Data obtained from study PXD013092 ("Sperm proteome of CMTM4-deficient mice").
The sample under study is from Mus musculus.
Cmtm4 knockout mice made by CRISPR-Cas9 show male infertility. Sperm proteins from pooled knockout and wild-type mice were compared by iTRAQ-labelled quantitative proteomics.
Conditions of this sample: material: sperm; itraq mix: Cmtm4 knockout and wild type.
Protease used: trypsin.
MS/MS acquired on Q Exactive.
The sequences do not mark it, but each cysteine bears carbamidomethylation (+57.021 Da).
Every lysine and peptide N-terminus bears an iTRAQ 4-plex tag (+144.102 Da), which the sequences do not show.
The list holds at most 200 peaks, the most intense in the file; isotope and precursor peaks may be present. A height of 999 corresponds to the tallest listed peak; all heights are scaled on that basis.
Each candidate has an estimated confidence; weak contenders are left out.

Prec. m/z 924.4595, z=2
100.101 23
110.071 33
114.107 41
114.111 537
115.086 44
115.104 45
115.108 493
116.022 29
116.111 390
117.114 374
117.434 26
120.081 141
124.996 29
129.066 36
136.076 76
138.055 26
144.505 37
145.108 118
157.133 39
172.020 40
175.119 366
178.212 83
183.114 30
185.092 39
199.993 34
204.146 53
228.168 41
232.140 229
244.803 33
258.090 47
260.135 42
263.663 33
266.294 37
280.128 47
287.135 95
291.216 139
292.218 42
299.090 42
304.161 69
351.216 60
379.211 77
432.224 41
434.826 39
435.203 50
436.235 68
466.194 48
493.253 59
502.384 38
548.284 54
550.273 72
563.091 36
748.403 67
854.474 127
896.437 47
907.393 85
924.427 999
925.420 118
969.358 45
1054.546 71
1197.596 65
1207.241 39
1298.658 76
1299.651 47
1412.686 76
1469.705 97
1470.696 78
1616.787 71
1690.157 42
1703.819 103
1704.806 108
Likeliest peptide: SFGGGTGSGFTSLLMER, 0.99
Precursor mass error: +2.1 ppm | Cleavages seen: 11 of 16 | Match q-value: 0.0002
Annotated peaks: 114.11 tag reporter, 114.11 tag reporter, 115.10 tag reporter, 115.11 tag reporter, 116.11 tag reporter, 117.11 tag reporter, 120.08 Imm-F, 145.11 intact tag, 175.12 y1, 204.15 a1, 232.14 b1, 287.14 y2-NH3, 304.16 y2, 351.22 a2, 379.21 b2, 435.20 y3, 436.24 b3, 493.25 b4, 548.28 y4, 550.27 b5, 748.40 y6, 1197.60 y11, 1298.66 y12, 1299.65 y12 isotope, 1412.69 y14, 1469.71 y15, 1470.70 y15 isotope, 1616.79 y16